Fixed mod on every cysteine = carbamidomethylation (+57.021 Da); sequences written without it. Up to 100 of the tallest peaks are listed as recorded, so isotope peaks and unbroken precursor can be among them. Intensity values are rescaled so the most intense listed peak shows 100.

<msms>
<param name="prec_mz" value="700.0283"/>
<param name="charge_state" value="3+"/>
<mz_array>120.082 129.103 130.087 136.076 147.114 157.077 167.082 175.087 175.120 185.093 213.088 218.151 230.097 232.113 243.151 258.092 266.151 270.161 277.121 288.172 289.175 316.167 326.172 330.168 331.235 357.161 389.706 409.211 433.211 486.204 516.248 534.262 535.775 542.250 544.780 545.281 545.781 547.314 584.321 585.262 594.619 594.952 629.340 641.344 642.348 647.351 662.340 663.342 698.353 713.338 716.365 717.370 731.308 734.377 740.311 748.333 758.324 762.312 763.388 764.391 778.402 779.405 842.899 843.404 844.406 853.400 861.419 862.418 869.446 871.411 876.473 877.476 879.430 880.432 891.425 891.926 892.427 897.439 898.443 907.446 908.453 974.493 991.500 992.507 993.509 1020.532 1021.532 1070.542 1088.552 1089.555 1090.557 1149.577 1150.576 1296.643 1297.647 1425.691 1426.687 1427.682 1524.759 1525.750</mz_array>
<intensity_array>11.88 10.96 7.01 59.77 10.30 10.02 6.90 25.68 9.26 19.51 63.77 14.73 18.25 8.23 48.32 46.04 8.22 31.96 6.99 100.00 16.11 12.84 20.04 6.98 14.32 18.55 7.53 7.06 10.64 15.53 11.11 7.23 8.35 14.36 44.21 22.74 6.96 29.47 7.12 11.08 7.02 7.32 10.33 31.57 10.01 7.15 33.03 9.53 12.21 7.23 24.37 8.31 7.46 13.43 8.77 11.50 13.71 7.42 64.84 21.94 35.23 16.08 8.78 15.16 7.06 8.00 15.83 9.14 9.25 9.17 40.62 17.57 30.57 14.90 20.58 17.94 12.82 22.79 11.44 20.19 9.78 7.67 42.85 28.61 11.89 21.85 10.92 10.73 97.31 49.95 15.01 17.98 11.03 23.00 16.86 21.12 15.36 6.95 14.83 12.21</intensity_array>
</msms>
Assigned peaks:
ion	m/z
y1 +K	147.114
y2 +A	218.151
y3 +L	331.235
y5 +SE	547.314
y6 +D	662.340
y7 +T	763.388
y8 +L	876.473
y9 +D	991.500
y10 +P	1088.552
y10^2+	544.780
b3 +[Formyl]-KFE	433.211
b4 +T	534.262
b6 +LS	734.377
b7 +Y	897.439
y1-17	130.087
y10-18	1070.542
y10-18^2+	535.775
b4-18	516.248
b6-18	716.365
b7-18	879.430
a1	129.103
a7	869.446
internal LPD	326.172
internal DLT	330.168
internal PDLTD	542.250
immonium F	120.082
immonium Y	136.076
y10^2+ isotope	545.281
y10^2+ 2nd isotope	545.781
y6 isotope	663.342
b6-18 isotope	717.370
y7 isotope	764.391
y8 isotope	877.476
b7-18 isotope	880.432
b7 isotope	898.443
y9 isotope	992.507
y9 2nd isotope	993.509
y10 isotope	1089.555
y10 2nd isotope	1090.557
Candidates:
1. [Formyl]-KFETLSYLPDLTDSELAK	moderate, 75%
2. other	very low, 25%
Measured neutral mass: 2097.063 Da

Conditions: The sample was sourced from Arabidopsis thaliana. Enzyme: trypsin. The data come from Q Exactive.